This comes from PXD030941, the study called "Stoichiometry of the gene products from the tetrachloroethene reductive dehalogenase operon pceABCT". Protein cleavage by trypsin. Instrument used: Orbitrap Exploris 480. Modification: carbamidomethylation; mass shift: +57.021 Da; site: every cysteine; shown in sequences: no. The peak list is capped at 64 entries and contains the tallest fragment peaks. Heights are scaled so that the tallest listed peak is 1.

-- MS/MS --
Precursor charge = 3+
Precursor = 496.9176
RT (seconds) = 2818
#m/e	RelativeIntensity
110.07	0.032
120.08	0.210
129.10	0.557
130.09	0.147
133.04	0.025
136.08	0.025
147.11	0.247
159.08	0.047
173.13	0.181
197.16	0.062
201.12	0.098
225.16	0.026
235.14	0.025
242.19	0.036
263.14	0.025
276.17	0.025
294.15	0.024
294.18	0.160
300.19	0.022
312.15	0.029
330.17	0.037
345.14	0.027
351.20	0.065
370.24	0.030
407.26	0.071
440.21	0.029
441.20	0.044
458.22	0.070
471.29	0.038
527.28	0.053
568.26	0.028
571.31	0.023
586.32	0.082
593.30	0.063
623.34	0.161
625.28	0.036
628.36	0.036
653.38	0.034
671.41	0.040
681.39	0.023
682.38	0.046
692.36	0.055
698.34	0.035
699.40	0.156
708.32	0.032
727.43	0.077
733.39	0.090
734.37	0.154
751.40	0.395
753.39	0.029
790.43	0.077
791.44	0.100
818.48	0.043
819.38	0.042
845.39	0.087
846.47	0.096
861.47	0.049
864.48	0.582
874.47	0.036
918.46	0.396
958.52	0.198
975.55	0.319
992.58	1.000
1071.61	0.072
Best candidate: DACALPAHELVHR
Probability correct: 60%
Runners-up: none
Assignments:
m/z 653.38: y5
m/z 790.43: y6
m/z 861.47: y7
m/z 958.52: y8
m/z 1071.61: y9
m/z 159.08: a2
m/z 110.07: imm. H
m/z 133.04: imm. C(cam)